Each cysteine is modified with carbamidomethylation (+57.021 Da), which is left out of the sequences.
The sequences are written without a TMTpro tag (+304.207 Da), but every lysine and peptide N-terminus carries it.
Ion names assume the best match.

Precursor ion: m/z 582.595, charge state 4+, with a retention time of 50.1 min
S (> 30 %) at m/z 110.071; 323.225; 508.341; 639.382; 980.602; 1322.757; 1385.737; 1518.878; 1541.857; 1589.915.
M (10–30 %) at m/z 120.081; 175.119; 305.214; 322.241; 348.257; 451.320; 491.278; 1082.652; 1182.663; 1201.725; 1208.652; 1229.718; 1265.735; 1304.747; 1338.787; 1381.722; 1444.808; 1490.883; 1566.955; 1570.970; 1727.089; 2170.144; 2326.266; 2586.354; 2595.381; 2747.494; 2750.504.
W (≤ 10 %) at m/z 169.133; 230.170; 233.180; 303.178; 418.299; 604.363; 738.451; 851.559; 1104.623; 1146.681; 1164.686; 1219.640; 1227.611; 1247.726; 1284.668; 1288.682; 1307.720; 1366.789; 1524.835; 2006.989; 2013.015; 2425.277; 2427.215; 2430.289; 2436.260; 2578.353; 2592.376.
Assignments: y1 (451.320), y2 (508.341), y3 (639.382), y4 (738.451), b2 (851.559), b3 (980.602), b5 (1164.686), b6 (1265.735), b7 (1322.757), b9 (1518.878), b10 (1589.915), b5-H2O (1146.681), b6-H2O (1247.726), b7-H2O (1304.747), a9 (1490.883), whole tag (305.214)
Putative peptide: NKEPSTGPVAVMGK
Reliability: near certain
Alternatives: none in contention
Modifications: only the fixed ones | Theoretical neutral mass: 2326.3500 Da | Explained intensity: 39% | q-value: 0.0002 | Protein match: DnaJ heat shock protein family (Hsp40) member B5 (Dnajb5, A0A0G2K9H9) | Protein positions: 62-75 | Neutral mass: 2326.351 Da | Order not fixed by the main ion series: N1-K2, P4-S5, P8-V9

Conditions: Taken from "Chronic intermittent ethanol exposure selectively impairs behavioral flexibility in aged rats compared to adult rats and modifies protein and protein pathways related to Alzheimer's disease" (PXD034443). This sample is of Rattus norvegicus origin. Sample conditions: material: hippocampus; time: aged (70 weeks old at start); tmt mix: ethanol gavage and water gavage rats; fraction: 12. Proteins were cut into peptides with trypsin. MS instrument: Q Exactive HF.